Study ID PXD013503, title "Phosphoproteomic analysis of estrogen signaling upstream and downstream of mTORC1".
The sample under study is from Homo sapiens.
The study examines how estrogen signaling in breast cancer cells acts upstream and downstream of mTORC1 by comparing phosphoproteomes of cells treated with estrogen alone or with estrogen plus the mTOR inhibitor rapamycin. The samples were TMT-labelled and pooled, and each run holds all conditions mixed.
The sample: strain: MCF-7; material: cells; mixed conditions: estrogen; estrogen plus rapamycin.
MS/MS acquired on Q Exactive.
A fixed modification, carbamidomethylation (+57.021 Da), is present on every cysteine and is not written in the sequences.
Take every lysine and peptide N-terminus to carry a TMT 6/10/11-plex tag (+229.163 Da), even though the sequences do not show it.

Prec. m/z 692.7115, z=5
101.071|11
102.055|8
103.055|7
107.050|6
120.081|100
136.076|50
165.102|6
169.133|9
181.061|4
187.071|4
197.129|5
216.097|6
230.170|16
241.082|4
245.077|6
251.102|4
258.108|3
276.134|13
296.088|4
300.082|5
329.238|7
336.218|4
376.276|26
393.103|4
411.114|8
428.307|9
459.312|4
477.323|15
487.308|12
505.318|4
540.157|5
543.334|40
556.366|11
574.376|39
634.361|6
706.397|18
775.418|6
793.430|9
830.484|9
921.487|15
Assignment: unassigned
Neutral mass: 3458.521 Da